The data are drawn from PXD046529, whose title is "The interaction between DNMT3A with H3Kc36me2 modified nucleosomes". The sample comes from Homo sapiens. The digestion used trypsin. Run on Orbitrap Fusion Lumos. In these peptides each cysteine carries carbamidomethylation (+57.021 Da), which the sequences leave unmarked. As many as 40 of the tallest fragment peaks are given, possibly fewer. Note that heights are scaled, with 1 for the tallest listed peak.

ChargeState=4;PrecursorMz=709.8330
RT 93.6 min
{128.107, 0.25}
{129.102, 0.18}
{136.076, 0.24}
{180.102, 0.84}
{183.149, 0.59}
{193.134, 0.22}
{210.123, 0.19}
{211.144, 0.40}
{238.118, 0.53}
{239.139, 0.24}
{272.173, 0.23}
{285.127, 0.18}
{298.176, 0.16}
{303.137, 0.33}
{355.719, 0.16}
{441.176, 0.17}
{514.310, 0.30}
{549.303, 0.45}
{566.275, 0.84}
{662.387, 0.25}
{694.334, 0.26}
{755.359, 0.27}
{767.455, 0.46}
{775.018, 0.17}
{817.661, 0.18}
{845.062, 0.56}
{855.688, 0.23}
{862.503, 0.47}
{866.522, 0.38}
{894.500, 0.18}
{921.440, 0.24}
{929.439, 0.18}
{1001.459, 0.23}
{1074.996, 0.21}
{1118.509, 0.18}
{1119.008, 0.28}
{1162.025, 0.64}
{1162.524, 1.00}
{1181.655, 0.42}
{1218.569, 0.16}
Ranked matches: {"(+43.01)-LM(+15.99)PLSSFCSAFHQATYNKQPMYR": "doubtful"}
Observed mass: 2835.303 Da
Ion assignments: 566.275 is y4; 694.334 is y5; 921.440 is y15^2; 1001.459 is y16^2; 1074.996 is y17^2; 1118.509 is y18^2; 1162.025 is y19^2; 775.018 is y19^3; 1218.569 is y20^2; 845.062 is y21^3; 129.102 is a1; 298.176 is PLS internal; 136.076 is imm. Y; 1119.008 is y18^2+i; 1162.524 is y19^2+i